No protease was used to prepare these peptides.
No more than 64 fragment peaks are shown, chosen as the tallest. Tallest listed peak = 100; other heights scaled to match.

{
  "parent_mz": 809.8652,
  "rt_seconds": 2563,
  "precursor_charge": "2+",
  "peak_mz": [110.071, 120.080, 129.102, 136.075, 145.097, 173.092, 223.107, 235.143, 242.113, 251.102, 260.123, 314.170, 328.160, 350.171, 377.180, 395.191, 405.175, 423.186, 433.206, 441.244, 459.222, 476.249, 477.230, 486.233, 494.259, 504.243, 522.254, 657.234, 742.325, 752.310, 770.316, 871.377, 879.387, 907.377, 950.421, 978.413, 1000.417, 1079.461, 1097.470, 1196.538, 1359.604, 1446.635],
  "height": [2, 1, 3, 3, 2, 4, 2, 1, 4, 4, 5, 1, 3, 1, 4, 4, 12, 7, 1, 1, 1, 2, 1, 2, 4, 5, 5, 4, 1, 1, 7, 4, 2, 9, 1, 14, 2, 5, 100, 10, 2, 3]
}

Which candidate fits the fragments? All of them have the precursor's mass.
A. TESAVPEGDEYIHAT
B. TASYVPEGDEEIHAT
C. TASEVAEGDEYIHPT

Answer B: TASYVPEGDEEIHAT. Count of matched b and y ions: 2 for A, 12 for B and 4 for C.

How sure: 0.99
Peak assignments:
y3 328.160
y4 441.244
y8 871.377
y9 1000.417
y10 1097.470
y11 1196.538
y12 1359.604
y13 1446.635
b2 173.092
b3 260.123
b4 423.186
b5 522.254
y10-18 1079.461
b3-18 242.113
b4-18 405.175
b5-18 504.243
a2 145.097
a4 395.191
a5 494.259
int. SY-28 223.107
int. SY 251.102
int. SYV 350.171
int. PEGDEE 657.234
imm. H 110.071
imm. Y 136.075